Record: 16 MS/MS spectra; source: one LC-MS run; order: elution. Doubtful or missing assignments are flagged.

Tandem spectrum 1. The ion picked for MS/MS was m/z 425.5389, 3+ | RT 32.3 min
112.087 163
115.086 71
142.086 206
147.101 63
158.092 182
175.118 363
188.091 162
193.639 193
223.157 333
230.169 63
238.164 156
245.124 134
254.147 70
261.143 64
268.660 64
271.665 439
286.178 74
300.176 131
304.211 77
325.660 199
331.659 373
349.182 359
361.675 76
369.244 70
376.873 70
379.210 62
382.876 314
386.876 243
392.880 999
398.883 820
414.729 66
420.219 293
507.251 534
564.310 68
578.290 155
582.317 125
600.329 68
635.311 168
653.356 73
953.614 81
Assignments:
m/z 112.087: immonium R-NH3
m/z 158.092: y1-NH3
m/z 175.118: y1
m/z 193.639: b1++
m/z 230.169: tag ion
m/z 245.124: y2-NH3
m/z 271.665: b3-H3PO4++
m/z 300.176: b4-H3PO4++
m/z 349.182: y3
m/z 379.210: b6-H3PO4++
m/z 392.880: prec-H3PO4+++
m/z 414.729: b7-H3PO4++
m/z 420.219: y4
m/z 507.251: y5
m/z 578.290: y6
m/z 635.311: y7
Peptide candidates:
  [TMT6plex]-RSS[Phospho]GASASSR (more likely than not)
  [TMT6plex]-RS[Phospho]SGASASSR (less likely)
The doubt is over which residue is modified.

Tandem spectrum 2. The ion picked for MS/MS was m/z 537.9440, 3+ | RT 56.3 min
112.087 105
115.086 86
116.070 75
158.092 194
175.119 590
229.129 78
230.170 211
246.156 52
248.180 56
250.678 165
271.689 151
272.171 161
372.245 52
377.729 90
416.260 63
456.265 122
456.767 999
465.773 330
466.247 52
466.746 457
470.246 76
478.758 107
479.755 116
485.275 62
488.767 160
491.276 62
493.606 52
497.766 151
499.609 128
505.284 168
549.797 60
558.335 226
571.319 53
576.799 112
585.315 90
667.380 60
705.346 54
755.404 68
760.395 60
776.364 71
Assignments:
m/z 112.087: immonium R-NH3
m/z 158.092: y1-NH3
m/z 175.119: y1
m/z 229.129: y2-NH3
m/z 230.170: tag ion
m/z 246.156: y2
m/z 271.689: b2++
m/z 377.729: b4-H3PO4++
m/z 416.260: y4
m/z 478.758: b6-H3PO4++
m/z 505.284: prec-H3PO4+++
m/z 549.797: b8-H3PO4++
m/z 558.335: y6
m/z 585.315: b9-H3PO4++
m/z 760.395: y8
Peptide candidates:
  [TMT6plex]-RRET[Phospho]SDAAAVAR (almost certain)
Elemental formula: C59[13C]4H112N22[15N]O24P | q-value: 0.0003

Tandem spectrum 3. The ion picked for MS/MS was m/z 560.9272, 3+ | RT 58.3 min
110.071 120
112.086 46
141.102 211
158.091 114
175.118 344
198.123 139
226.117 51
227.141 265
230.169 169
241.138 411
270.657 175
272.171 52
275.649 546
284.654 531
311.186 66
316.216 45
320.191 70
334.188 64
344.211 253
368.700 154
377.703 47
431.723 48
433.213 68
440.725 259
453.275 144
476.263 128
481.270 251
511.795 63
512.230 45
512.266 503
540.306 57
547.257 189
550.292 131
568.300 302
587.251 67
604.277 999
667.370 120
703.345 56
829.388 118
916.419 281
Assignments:
m/z 110.071: immonium H
m/z 112.086: immonium R-NH3
m/z 158.091: y1-NH3
m/z 175.118: y1
m/z 230.169: tag ion
m/z 241.138: b2++
m/z 275.649: b3-H2O++
m/z 284.654: b3++
m/z 316.216: a1
m/z 334.188: b4++
m/z 344.211: b1
m/z 368.700: b5-H2O++
m/z 377.703: b5++
m/z 433.213: y5
m/z 440.725: b7-H3PO4++
m/z 453.275: a2
m/z 481.270: b2
m/z 540.306: a3
m/z 547.257: y7
m/z 550.292: b3-H2O
m/z 568.300: b3
m/z 587.251: y8-NH3
m/z 604.277: y8
m/z 667.370: b4
m/z 703.345: y9
m/z 829.388: y11-H3PO4
m/z 916.419: y12-H3PO4
Peptide candidates:
  [TMT6plex]-NHSVSGS[Phospho]VGGGGGGSR (highly likely)
  [TMT6plex]-NHSVS[Phospho]GSVGGGGGGSR (less likely)
The doubt is over which residue is modified.
Elemental formula: C60[13C]4H107N23[15N]O27P | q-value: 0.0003

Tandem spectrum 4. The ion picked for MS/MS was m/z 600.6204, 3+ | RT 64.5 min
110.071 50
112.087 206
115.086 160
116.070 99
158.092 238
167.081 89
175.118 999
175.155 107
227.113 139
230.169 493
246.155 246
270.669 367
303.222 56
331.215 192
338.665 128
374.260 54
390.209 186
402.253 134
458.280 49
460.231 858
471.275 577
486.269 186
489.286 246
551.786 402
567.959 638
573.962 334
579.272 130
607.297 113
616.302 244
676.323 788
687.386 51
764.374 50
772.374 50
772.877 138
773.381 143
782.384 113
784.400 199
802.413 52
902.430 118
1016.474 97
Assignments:
m/z 112.087: immonium R-NH3
m/z 158.092: y1-NH3
m/z 175.118: y1
m/z 230.169: tag ion
m/z 303.222: a1
m/z 331.215: b1
m/z 338.665: y6++
m/z 374.260: a2
m/z 402.253: b2
m/z 460.231: y8++
m/z 471.275: b3-H3PO4
m/z 567.959: prec-H3PO4+++
m/z 579.272: y5
m/z 607.297: y11-H2O++
m/z 616.302: y11++
m/z 676.323: y6
m/z 764.374: b13-H3PO4++
m/z 902.430: y8-NH3
m/z 1016.474: y9-NH3
Peptide candidates:
  [TMT6plex]-TAS[Phospho]PTNSRPSSTER (more likely than not)
  [TMT6plex]-TASPT[Phospho]NSRPSSTER (less likely)
The doubt is over which residue is modified.

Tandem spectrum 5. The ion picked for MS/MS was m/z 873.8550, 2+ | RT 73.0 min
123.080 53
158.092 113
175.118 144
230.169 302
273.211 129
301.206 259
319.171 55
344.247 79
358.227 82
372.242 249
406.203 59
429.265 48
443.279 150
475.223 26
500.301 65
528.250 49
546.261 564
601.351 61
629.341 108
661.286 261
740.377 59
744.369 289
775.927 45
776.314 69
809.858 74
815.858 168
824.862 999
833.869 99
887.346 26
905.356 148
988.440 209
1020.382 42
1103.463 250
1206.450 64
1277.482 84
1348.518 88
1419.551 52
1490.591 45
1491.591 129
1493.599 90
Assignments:
m/z 158.092: y1-NH3
m/z 175.118: y1
m/z 230.169: tag ion
m/z 273.211: a1
m/z 301.206: b1
m/z 319.171: y3
m/z 344.247: a2
m/z 372.242: b2
m/z 406.203: y4
m/z 443.279: b3
m/z 475.223: y5-H3PO4
m/z 500.301: b4
m/z 546.261: y6-H3PO4
m/z 601.351: a5
m/z 629.341: b5
m/z 661.286: y7-H3PO4
m/z 744.369: b6
m/z 776.314: y8-H3PO4
m/z 824.862: prec-H3PO4++
m/z 905.356: y9-H3PO4
m/z 988.440: b8
m/z 1020.382: y10-H3PO4
m/z 1103.463: b9
m/z 1206.450: y12-H3PO4
m/z 1277.482: y13-H3PO4
m/z 1348.518: y14-H3PO4
Peptide candidates:
  [TMT6plex]-AAAGEDEDDAS[Phospho]SSGR (highly likely)
Elemental formula: C61[13C]4H105N19[15N]O34P | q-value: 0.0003

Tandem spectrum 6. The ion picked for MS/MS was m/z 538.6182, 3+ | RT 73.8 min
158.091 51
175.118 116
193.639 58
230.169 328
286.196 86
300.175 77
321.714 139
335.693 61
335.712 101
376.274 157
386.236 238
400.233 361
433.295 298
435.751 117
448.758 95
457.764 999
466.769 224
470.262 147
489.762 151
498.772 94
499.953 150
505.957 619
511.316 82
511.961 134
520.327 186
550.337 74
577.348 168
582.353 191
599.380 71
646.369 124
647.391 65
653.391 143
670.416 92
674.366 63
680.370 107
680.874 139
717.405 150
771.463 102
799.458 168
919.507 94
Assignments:
m/z 193.639: b1++
m/z 230.169: tag ion
m/z 335.712: b5++
m/z 376.274: y1
m/z 400.233: b6++
m/z 433.295: y2
m/z 435.751: b7++
m/z 470.262: b8-H3PO4++
m/z 498.772: b9-H3PO4++
m/z 505.957: prec-H3PO4+++
m/z 511.316: b3-NH3
m/z 520.327: y3
m/z 577.348: y4
m/z 582.353: b4-NH3
m/z 599.380: b4
m/z 646.369: y5-H3PO4
m/z 653.391: b5-NH3
m/z 670.416: b5
m/z 717.405: y6-H3PO4
m/z 771.463: a6
m/z 799.458: b6
Peptide candidates:
  [TMT6plex]-RAAAAEAS[Phospho]GSGK[TMT6plex] (almost certain)
Elemental formula: C58[13C]8H115N18[15N]2O24P | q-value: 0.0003

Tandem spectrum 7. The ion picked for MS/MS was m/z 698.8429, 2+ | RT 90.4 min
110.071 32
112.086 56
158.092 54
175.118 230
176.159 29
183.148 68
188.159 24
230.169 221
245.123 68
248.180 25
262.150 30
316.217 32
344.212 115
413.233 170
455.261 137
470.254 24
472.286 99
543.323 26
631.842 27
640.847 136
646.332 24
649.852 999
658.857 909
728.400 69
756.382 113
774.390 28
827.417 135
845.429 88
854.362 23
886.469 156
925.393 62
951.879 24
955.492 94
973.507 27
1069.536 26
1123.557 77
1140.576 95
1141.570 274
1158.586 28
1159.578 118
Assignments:
m/z 112.086: immonium R-NH3
m/z 158.092: y1-NH3
m/z 175.118: y1
m/z 230.169: tag ion
m/z 245.123: y2-NH3
m/z 262.150: y2
m/z 316.217: a1
m/z 344.212: b1
m/z 413.233: b2-H3PO4
m/z 455.261: y4-NH3
m/z 470.254: b3-H3PO4
m/z 472.286: y4
m/z 543.323: y5
m/z 649.852: prec-H3PO4++
m/z 728.400: y7
m/z 756.382: b6-H3PO4
m/z 827.417: b7-H3PO4
m/z 854.362: b6
m/z 886.469: y9
m/z 925.393: b7
m/z 955.492: y10-H3PO4
Peptide candidates:
  [TMT6plex]-NS[Phospho]GTGQAPLSR (almost certain)
Elemental formula: C51[13C]4H95N17[15N]O22P | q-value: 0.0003

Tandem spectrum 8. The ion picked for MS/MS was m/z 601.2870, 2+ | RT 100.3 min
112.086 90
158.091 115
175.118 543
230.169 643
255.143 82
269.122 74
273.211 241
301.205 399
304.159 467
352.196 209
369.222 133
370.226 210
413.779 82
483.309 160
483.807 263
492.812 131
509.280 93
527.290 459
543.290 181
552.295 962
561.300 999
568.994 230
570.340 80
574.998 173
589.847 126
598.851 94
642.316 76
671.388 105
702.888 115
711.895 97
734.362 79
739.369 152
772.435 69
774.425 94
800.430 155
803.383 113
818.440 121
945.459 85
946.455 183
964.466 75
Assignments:
m/z 112.086: immonium R-NH3
m/z 158.091: y1-NH3
m/z 175.118: y1
m/z 230.169: tag ion
m/z 273.211: a1
m/z 301.205: b1
m/z 304.159: y2
m/z 370.226: b2-H3PO4
m/z 483.309: b3-H3PO4
m/z 552.295: prec-H3PO4++
m/z 570.340: b4-H3PO4
m/z 671.388: b5-H3PO4
m/z 734.362: y6
m/z 800.430: b6-H3PO4
m/z 803.383: y7-H3PO4
Peptide candidates:
  [TMT6plex]-AS[Phospho]LSTEER (almost certain)
Elemental formula: C43[13C]4H82N12[15N]O21P | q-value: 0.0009

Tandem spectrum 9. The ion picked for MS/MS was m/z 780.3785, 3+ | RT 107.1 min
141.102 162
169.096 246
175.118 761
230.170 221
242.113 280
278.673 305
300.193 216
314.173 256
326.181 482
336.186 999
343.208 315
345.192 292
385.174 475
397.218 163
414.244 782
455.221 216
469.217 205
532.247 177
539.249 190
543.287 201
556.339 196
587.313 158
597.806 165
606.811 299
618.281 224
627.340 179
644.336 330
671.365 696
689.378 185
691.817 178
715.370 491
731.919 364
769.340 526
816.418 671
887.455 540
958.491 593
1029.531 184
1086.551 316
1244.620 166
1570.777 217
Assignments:
m/z 141.102: int. PA-CO
m/z 169.096: int. PA
m/z 175.118: y1
m/z 230.170: tag ion
m/z 278.673: b3-H3PO4++
m/z 326.181: y3-NH3
m/z 336.186: b4-H3PO4++
m/z 343.208: y3
m/z 385.174: b4++
m/z 397.218: y4-NH3
m/z 414.244: y4
m/z 469.217: b6++
m/z 539.249: b8-H2O++
m/z 543.287: y5
m/z 556.339: b3-H3PO4
m/z 606.811: b11-H3PO4++
m/z 618.281: b10-H2O++
m/z 644.336: y6
m/z 671.365: b4-H3PO4
m/z 715.370: y7
m/z 769.340: b4
m/z 816.418: y8
m/z 887.455: y9
m/z 958.491: y10
m/z 1029.531: y11
m/z 1086.551: y12
m/z 1244.620: y14
m/z 1570.777: y18
Peptide candidates:
  [TMT6plex]-RT[Phospho]SDPAASGTGAAATATEAPAR (about even)
  [TMT6plex]-RTS[Phospho]DPAASGTGAAATATEAPAR (about even)
The doubt is over which residue is modified.

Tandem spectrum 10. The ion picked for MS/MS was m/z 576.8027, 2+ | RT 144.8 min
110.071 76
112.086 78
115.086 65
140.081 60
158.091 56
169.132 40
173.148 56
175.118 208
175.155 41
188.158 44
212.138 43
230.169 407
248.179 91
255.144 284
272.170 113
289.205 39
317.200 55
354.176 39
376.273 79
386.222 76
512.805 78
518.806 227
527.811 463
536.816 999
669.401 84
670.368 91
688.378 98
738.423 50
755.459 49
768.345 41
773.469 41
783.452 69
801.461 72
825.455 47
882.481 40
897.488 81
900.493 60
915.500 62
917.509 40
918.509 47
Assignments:
m/z 112.086: immonium R-NH3
m/z 158.091: y1-NH3
m/z 175.118: y1
m/z 230.169: tag ion
m/z 255.144: y2-NH3
m/z 272.170: y2
m/z 289.205: a1
m/z 317.200: b1
m/z 386.222: b2-H3PO4
m/z 527.811: prec-H3PO4++
m/z 669.401: y7
m/z 670.368: b6-H3PO4
m/z 738.423: y8-H3PO4
m/z 768.345: b6
m/z 783.452: b7-H3PO4
Peptide candidates:
  [TMT6plex]-SS[Phospho]GLGGLPR (almost certain)
Elemental formula: C43[13C]4H83N13[15N]O17P

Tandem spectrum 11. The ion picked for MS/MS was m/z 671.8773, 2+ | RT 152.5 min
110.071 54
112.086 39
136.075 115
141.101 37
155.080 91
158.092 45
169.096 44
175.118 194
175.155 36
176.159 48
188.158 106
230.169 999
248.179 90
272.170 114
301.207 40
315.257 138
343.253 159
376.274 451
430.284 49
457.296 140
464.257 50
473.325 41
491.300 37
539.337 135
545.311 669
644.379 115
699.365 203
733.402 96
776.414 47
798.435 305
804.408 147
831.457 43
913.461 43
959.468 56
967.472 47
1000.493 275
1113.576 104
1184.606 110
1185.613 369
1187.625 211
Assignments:
m/z 136.075: immonium Y
m/z 230.169: tag ion
m/z 315.257: a1
m/z 343.253: b1
m/z 376.274: y1
m/z 430.284: b2
m/z 539.337: y2
m/z 545.311: b3
m/z 644.379: b4
m/z 699.365: y3
m/z 776.414: a5
m/z 798.435: y4
m/z 804.408: b5
m/z 913.461: y5
m/z 967.472: b6
m/z 1000.493: y6
Peptide candidates:
  [TMT6plex]-LSDVC[Carbamidomethyl]YK[TMT6plex] (almost certain)
Elemental formula: C54[13C]8H101N11[15N]2O17S | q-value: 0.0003

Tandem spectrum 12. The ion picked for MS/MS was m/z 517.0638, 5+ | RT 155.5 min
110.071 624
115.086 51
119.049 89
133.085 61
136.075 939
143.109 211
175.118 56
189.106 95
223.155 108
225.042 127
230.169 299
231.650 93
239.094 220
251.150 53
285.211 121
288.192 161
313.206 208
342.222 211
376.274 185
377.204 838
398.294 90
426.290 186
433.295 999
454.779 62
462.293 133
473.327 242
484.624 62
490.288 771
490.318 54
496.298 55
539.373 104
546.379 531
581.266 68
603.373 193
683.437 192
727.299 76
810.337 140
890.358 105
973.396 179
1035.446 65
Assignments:
m/z 110.071: immonium H
m/z 136.075: immonium Y
m/z 223.155: int. HI-CO
m/z 230.169: tag ion
m/z 251.150: int. HI
m/z 342.222: y4++
m/z 376.274: y1
m/z 377.204: b1
m/z 426.290: b2-CH4SO
m/z 433.295: y2
m/z 454.779: y6++
m/z 462.293: a2
m/z 490.288: b2
m/z 496.298: y7-H3PO4++
m/z 539.373: b3-CH4SO
m/z 546.379: y3
m/z 603.373: b3
m/z 683.437: y4
Peptide candidates:
  [TMT6plex]-M[Oxidation]LIYGGDERPDT[Phospho]PQHIGK[TMT6plex] (highly likely)
Elemental formula: C104[13C]8H180N27[15N]2O36PS

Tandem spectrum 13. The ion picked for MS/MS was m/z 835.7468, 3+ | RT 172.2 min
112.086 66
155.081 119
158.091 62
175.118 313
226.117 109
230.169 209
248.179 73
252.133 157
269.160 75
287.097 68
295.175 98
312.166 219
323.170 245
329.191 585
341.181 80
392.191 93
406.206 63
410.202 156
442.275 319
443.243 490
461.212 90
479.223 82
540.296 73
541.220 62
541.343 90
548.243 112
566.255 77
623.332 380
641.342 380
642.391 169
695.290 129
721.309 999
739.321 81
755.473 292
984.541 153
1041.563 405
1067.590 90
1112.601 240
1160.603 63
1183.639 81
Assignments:
m/z 112.086: immonium R-NH3
m/z 155.081: int. PG
m/z 158.091: y1-NH3
m/z 175.118: y1
m/z 226.117: int. PGA
m/z 230.169: tag ion
m/z 252.133: int. PPG
m/z 287.097: int. GGGD
m/z 312.166: y3-NH3
m/z 323.170: int. PPGA
m/z 329.191: y3
m/z 410.202: int. PPGAS
m/z 442.275: y4
m/z 443.243: b3-H3PO4
m/z 540.296: b4-H3PO4
m/z 541.220: b3
m/z 541.343: y5
m/z 641.342: b5-H3PO4
m/z 642.391: y6
m/z 721.309: b5-H2O
m/z 739.321: b5
m/z 755.473: y7
m/z 984.541: y10
m/z 1041.563: y11
m/z 1112.601: y12
m/z 1183.639: y13
Peptide candidates:
  [TMT6plex]-SGS[Phospho]PTPPGASSSAAGGGDITVLPGR (highly likely)
  [TMT6plex]-S[Phospho]GSPTPPGASSSAAGGGDITVLPGR (less likely)
The doubt is over which residue is modified.
Elemental formula: C99[13C]4H171N29[15N]O40P | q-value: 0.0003

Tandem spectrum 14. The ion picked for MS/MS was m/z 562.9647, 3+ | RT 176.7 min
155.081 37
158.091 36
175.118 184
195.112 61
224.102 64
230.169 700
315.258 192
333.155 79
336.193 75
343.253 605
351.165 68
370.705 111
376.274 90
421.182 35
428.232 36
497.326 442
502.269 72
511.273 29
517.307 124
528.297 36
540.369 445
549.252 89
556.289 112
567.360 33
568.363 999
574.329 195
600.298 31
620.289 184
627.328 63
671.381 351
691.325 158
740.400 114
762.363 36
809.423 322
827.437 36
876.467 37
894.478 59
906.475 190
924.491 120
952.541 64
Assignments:
m/z 155.081: int. PG
m/z 158.091: y1-NH3
m/z 175.118: y1
m/z 195.112: int. PP
m/z 230.169: tag ion
m/z 315.258: a1
m/z 336.193: y7++
m/z 343.253: b1
m/z 370.705: y8-H3PO4++
m/z 497.326: b3
m/z 511.273: y11-H3PO4++
m/z 517.307: y5
m/z 540.369: a4
m/z 568.363: b4
m/z 574.329: y6
m/z 671.381: y7
m/z 740.400: y8-H3PO4
m/z 827.437: y9-H3PO4
m/z 924.491: y10-H3PO4
Peptide candidates:
  [TMT6plex]-LPGAPPSS[Phospho]PGGALTR (highly likely)
Elemental formula: C68[13C]4H121N19[15N]O24P

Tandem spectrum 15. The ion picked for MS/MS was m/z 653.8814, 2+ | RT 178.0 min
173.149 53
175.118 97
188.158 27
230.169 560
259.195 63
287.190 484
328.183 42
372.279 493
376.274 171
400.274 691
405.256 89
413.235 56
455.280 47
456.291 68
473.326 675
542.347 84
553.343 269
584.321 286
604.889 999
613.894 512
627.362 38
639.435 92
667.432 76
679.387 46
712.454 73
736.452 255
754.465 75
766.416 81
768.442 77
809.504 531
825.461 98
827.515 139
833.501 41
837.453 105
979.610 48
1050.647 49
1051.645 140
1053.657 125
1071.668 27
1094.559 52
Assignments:
m/z 230.169: tag ion
m/z 259.195: a1
m/z 287.190: b1
m/z 372.279: a2
m/z 376.274: y1
m/z 400.274: b2
m/z 405.256: y6-H3PO4++
m/z 473.326: y2
m/z 542.347: y3-H3PO4
m/z 604.889: prec-H3PO4++
m/z 639.435: a5
m/z 667.432: b5
m/z 712.454: y5-H3PO4
m/z 736.452: b6-H3PO4
m/z 809.504: y6-H3PO4
m/z 833.501: b7-H3PO4
Peptide candidates:
  [TMT6plex]-GLPGIS[Phospho]PK[TMT6plex] (almost certain)
Elemental formula: C51[13C]8H102N11[15N]2O17P | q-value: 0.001

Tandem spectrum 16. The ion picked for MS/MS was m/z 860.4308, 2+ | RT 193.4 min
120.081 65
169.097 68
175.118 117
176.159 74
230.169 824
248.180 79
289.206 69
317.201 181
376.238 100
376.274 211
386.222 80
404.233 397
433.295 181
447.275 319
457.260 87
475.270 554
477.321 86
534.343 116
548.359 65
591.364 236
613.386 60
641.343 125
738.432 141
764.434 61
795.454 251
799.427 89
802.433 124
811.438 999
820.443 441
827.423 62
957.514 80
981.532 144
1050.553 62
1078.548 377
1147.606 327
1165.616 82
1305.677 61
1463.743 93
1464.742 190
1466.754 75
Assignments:
m/z 120.081: immonium F
m/z 169.097: int. AP
m/z 230.169: tag ion
m/z 289.206: a1
m/z 317.201: b1
m/z 376.238: a2
m/z 376.274: y1
m/z 386.222: b2-H2O
m/z 404.233: b2
m/z 433.295: y2
m/z 447.275: a3
m/z 457.260: b3-H2O
m/z 475.270: b3
m/z 534.343: y3
m/z 591.364: y4
m/z 641.343: b5-H3PO4
m/z 738.432: y5
m/z 795.454: y6
m/z 811.438: prec-H3PO4++
m/z 827.423: b6-H3PO4
m/z 981.532: y7
m/z 1050.553: y8-H3PO4
m/z 1147.606: y9-H3PO4
m/z 1305.677: y11-H3PO4
Peptide candidates:
  [TMT6plex]-SSAPS[Phospho]WGFGTGK[TMT6plex] (almost certain)
Elemental formula: C69[13C]8H117N16[15N]2O24P | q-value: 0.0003

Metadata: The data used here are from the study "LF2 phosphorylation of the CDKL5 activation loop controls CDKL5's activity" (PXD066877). The biological material was derived from Chlamydomonas reinhardtii. Flagella proteins separated by SDS-PAGE, in-gel trypsin digestion, TMT 6-plex labelling, high-pH reversed-phase fractionation (8 fractions) or Fe-NTA phosphopeptide enrichment; nanoLC C18 on Q Exactive Plus or Orbitrap Fusion. The sample: method: TMT 6-plex, Q Exactive Plus. Proteins were proteolysed with trypsin. Fragmentation type: HCD.